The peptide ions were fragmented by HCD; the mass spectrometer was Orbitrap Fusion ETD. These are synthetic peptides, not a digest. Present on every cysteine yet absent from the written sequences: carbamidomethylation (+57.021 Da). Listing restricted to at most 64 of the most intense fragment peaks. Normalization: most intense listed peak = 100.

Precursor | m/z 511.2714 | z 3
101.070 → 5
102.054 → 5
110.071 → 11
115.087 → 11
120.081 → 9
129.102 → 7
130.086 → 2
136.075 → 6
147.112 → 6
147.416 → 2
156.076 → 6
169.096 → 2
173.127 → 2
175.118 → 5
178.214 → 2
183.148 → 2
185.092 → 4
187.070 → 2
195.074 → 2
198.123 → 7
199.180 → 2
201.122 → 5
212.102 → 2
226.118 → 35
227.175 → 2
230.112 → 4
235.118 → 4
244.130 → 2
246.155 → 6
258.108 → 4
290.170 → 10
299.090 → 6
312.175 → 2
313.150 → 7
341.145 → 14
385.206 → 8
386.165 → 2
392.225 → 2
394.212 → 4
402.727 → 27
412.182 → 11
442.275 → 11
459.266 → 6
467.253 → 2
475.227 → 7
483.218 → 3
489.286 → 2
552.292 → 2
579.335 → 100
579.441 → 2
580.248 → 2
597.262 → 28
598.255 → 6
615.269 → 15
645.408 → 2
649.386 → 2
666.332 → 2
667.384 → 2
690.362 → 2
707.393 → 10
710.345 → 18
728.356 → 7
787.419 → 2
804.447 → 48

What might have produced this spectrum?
{"QTGAAADIPQPAVRH": "99%"}

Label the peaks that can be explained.
y1 +H 156.076, y2 +R 312.175, y5 +PAV 579.335, y5^2+ 290.170, y6 +Q 707.393, y7 +P 804.447, y7^2+ 402.727, y8^2+ +I 459.266, y10^2+ +AD 552.292, b2 +QT 230.112, b7 615.269, b8 +I 728.356, y3-17 394.212, y6-17 690.362, y7-17 787.419, b2-18 212.102, b4-17 341.145, b5-17 412.182, b6-17 483.218, b7-18 597.262, b8-18 710.345, a1 101.070, int(PA) 169.096, int(AD) 187.070, int(PQ-28) 198.123, int(PQ) 226.118, int(AAD) 258.108, imm(H) 110.071, b7-18 iso1 598.255

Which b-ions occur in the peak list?
b2, b7 and b8.